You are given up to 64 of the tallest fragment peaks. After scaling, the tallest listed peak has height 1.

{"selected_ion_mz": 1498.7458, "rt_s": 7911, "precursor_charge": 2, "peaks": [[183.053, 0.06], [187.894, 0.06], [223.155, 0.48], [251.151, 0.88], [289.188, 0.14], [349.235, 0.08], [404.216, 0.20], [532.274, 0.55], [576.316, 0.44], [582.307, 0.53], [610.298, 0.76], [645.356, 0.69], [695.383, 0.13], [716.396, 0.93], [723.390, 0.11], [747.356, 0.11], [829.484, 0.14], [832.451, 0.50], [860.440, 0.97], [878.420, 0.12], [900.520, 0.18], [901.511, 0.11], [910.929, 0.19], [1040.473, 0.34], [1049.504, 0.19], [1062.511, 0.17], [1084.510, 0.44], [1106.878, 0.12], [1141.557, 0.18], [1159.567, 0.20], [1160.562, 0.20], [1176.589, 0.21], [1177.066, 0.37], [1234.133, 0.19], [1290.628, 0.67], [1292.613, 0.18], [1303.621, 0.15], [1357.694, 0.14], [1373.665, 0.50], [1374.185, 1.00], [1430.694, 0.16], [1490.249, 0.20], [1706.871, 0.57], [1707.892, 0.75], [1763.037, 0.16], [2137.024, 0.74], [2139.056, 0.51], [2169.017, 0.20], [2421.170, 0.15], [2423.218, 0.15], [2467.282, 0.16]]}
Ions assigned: 860.440 (b7), 716.396 (y7), 251.151 (b2), 610.298 (int PLDFH), 2137.024 (y20), 645.356 (y6), 1290.628 (b11), 1706.871 (y16), 532.274 (y5), 1373.665 (y25(2+)), 832.451 (a7), 223.155 (a2), 1084.510 (b19(2+)), 576.316 (b5), 1040.473 (b18-17(2+)), 1176.589 (b21(2+)), 404.216 (y4), 1160.562 (b10 isotope), 1490.249 (precursor-17(2+)), 1159.567 (b10), 910.929 (b16(2+)), 1141.557 (b10-18), 900.520 (y9), 2421.170 (y22), 829.484 (y8), 289.188 (y3), 723.390 (b6)
Match: HLPLDFHPMAMPAAQYFEAIALQDAAK
Probability: 99%
Mods: none; Molecular formula: C138H206N34O37S2; Matched intensity: 67%; Cleavages seen: 14 of 26; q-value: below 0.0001; Protein match: Thiol:disulfide interchange protein (B9G79_14560, A0A1Z3NB67); Location: 138-164

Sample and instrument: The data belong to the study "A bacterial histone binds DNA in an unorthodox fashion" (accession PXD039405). Experimental condition: organism: Bdellovibrio bacteriovorus; material: cells; extract: whole cell extract; method: Q Exactive, HCD, 120 min gradient. Proteins were digested with trypsin. The fragmentation method was HCD.